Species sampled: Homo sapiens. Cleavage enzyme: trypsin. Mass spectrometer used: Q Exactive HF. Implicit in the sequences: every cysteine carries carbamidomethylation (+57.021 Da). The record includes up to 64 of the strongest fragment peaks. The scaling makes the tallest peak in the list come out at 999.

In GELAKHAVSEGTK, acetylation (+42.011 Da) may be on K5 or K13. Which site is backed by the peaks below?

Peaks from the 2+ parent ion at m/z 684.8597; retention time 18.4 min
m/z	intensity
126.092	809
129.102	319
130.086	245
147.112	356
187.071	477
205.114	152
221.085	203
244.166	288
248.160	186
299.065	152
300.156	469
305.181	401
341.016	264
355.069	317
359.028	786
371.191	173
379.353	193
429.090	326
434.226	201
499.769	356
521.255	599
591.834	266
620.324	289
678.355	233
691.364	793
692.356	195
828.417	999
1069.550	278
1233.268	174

Modification site K5, peptide GELAK[Acetyl]HAVSEGTK. K5, not K13, is consistent with y5 at 521.255, y7 at 691.364 and y8 at 828.417.

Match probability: 0.99
Fragment annotation: y8 (828.417) | K(ac)-NH3 immonium (126.092) | y7 (691.364) | y5 (521.255) | b2 (187.071) | b3 (300.156) | y3 (305.181) | y9^2+ (499.769) | y1 (147.112) | y1-H2O (129.102) | y6 (620.324) | y10 (1069.550) | y11^2+ (591.834) | y1-NH3 (130.086) | b6 (678.355) | y4 (434.226) | y2 (248.160) | b4 (371.191)